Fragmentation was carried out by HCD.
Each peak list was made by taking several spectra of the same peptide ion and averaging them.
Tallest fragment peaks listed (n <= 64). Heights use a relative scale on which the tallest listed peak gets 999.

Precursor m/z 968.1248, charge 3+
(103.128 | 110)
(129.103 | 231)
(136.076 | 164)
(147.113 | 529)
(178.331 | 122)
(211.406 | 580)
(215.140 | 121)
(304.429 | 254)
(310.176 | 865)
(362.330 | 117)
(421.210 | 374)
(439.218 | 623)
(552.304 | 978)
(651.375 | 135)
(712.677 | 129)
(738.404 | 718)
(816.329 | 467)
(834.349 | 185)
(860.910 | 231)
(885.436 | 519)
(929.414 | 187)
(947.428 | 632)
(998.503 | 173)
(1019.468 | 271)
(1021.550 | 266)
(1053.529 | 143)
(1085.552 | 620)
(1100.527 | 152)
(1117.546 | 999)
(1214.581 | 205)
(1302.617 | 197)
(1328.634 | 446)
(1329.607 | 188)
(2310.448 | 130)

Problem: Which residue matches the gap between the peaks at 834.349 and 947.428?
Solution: Gap 113.079: leucine or isoleucine (L/I), residue mass 113.084.

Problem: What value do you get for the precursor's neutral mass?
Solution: 2901.353 Da. Working: subtract the proton mass 1.00728 from the m/z, then multiply by 3.

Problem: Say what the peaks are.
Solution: 147.113 is y1 +K, 310.176 is y2 +Y, 439.218 is y3 +E, 552.304 is y4 +I, 651.375 is y5 +V, 738.404 is y6 +S, 885.436 is y7 +M[Oxidation], 1085.552 is y9 +SL, 1214.581 is y10 +E, 1328.634 is y11 +N, 834.349 is b7, 947.428 is b8 +L, 1117.546 is b10 +AV, 1302.617 is b12 +GQ, 129.103 is y1-H2O, 421.210 is y3-H2O, 1021.550 is y9-CH4SO, 816.329 is b7-H2O, 929.414 is b8-H2O, 1053.529 is b10-CH4SO, 215.140 is a2, 136.076 is Y immonium

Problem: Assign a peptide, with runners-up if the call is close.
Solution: {"ELGM[Oxidation]HSYLAVGQGSQNESLM[Oxidation]SVIEYK": "confident, 99%"}

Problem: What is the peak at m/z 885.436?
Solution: m/z 885.436 = y7; the last 7 residues (MSVIEYK), charge 1+.

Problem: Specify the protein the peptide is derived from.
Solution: Cytosol aminopeptidase (pepA, P68767), residues 230 to 255.

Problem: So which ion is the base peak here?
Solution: m/z 1117.546 = b10; the first 10 residues (ELGMHSYLAV), charge 1+.